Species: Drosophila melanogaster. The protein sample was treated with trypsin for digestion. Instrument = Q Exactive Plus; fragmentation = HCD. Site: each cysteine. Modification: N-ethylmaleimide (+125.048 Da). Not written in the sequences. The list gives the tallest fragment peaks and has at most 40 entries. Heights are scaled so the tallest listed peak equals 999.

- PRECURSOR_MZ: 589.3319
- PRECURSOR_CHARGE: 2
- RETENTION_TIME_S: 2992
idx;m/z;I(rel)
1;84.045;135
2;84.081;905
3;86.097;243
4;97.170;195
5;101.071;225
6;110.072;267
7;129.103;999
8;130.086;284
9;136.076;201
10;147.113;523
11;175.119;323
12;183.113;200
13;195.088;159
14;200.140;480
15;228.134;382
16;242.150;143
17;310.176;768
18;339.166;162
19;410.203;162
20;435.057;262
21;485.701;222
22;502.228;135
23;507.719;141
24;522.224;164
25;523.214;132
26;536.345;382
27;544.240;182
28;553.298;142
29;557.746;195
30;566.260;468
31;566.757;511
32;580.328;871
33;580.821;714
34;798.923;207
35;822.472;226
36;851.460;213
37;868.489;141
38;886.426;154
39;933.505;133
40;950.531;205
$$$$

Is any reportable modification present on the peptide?
No, there is none to report.

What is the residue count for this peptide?
10 residues.

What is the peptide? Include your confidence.
QVQAVVKDYK (99%)

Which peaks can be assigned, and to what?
{"imm Q-NH3": 84.045, "imm K-NH3": 84.081, "a1": 101.071, "y1-H2O": 129.103, "y1-NH3": 130.086, "imm Y": 136.076, "y1": 147.113, "a2": 200.140, "b2": 228.134, "y2": 310.176, "b3-NH3": 339.166, "b4-NH3": 410.203, "y4": 553.298, "p-H2O 2+": 580.328, "p-NH3 2+": 580.821, "y7": 822.472, "b8-NH3": 851.460, "b8": 868.489, "y8-NH3": 933.505, "y8": 950.531}

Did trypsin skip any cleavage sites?
1, after K7.